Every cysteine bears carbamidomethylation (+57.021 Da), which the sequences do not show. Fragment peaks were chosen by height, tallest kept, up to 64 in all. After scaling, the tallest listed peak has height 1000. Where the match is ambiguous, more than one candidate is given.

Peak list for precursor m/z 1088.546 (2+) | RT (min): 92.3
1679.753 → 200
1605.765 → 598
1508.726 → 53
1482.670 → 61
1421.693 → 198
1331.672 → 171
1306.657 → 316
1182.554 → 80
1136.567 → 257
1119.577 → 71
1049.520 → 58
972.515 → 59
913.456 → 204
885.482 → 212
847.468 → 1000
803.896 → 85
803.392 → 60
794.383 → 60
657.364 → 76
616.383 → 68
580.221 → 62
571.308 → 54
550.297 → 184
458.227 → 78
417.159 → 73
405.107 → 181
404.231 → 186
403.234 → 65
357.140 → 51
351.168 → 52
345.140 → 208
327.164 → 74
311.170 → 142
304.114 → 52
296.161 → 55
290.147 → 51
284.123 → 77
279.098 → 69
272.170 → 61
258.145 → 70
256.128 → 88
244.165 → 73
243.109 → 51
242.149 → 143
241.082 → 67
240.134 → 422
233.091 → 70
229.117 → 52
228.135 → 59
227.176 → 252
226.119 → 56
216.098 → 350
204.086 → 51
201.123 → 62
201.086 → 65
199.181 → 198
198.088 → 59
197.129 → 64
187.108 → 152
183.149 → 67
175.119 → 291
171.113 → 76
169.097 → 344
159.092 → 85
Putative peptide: LLSQEPSN(deam)GISSDPTVFLDR - 99%
Molecular formula: C94H150N24O35 | Cleavages seen: 12 of 19 | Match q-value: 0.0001 | Source protein: Transportin-3 (TNPO3, Q9Y5L0) | Residues: 595-614 | Order not shown by the fragments: S3-E5, G9-I10, S12-D13, P14-V16
Labelled peaks:
m/z 847.468: y7
m/z 1605.765: y15
m/z 240.134: internal GIS-H2O
m/z 216.098: internal SQ
m/z 1306.657: y12
m/z 175.119: y1
m/z 1136.567: y10
m/z 227.176: b2
m/z 345.140: internal SQE
m/z 1421.693: y13
m/z 199.181: a2
m/z 550.297: y4
m/z 803.896: y15^2+ 13C
m/z 458.227: internal LSQE
m/z 171.113: internal GI
m/z 258.145: internal GIS
m/z 403.234: y3
m/z 201.123: internal LS
m/z 803.392: y15^2+
m/z 794.383: y15-H2O^2+
m/z 198.088: internal SQ-H2O
m/z 1049.520: y9
m/z 571.308: b5
m/z 1508.726: y14
m/z 229.117: internal LD
m/z 357.140: internal PSN(deam)G
m/z 290.147: y2

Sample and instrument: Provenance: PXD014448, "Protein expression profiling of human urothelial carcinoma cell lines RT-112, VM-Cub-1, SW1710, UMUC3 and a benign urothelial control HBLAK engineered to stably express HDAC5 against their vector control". Organism: Homo sapiens. Recorded for this sample: strain: SW1710; material: cultured cells; genotype: empty vector control; health: urothelial carcinoma; medium: DMEM GlutaMAX with 10% fetal calf serum. Protease: trypsin. The instrument was Q Exactive, and the fragmentation method was HCD.